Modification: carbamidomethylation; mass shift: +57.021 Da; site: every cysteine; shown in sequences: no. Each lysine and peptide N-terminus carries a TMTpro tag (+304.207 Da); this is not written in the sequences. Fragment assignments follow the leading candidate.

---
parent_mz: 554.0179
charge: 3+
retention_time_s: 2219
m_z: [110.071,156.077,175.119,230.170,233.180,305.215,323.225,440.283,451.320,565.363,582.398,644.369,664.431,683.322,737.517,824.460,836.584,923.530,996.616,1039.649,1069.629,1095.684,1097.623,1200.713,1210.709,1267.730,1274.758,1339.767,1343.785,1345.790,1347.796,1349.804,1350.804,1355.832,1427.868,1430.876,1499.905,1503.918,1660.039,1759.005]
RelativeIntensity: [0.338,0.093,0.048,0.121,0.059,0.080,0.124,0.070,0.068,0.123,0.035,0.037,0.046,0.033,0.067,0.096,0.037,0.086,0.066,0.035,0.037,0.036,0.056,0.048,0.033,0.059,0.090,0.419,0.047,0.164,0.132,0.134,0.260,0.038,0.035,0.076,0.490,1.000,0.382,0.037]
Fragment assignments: y1 +K (451.32), y3 +GG (565.36), y4 +V (664.43), y5 +C (824.46), y6 +V (923.53), b1 +K (737.52), b2 +V (836.58), b3 +C (996.62), b4 +V (1095.68), p (1660.04), cleaved tag (305.22)
Sequences that fit: {"KVCVGGK": 0.90}
Mods: only the fixed ones
Chemical formula: C55[13C]21H133N13[15N]6O18S
Theoretical neutral mass: 1659.0323 Da
Intensity explained: 21%
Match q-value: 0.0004
Taxon: Rattus norvegicus
Neutral mass: 1659.032 Da

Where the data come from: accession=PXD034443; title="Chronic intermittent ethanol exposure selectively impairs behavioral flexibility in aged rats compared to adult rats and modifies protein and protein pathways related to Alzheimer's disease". Derived from Rattus norvegicus. Conditions of this sample: material: hippocampus; time: young adult (8 weeks old at start); tmt mix: ethanol gavage and water gavage rats; fraction: 20. Enzymatic digestion was performed using trypsin. The mass spectrometer used for acquisition was Q Exactive HF.